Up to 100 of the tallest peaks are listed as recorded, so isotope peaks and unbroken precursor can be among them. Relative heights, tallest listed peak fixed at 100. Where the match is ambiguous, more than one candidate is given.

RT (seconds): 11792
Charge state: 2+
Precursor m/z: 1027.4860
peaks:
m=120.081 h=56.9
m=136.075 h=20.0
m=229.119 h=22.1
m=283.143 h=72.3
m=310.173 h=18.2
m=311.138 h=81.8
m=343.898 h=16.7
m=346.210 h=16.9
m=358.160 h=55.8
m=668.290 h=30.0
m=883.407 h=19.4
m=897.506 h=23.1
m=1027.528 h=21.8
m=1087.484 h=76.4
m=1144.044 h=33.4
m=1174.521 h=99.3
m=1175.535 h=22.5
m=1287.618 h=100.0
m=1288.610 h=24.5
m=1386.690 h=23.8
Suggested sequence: YFVEEVISGFDETDLYK
Reliability: 0.90
Calculated monoisotopic mass: 2052.9568 Da
Cleavages seen: 7 of 16
Residues the ladder does not order: Y1-F2, V3-E5, G9-F10, D11-L15, Y16-K17
What each peak is: 310.173 (y2), 883.407 (y7), 1087.484 (y9), 1174.521 (y10), 1287.618 (y11), 1386.690 (y12), 311.138 (b2), 668.290 (b5), 283.143 (a2), 229.119 (VE internal), 358.160 (VEE internal), 120.081 (immonium F), 136.075 (immonium Y), 1175.535 (y10 isotope)

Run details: Proteolysis was carried out with trypsin. The mass spectrometer was Q Exactive.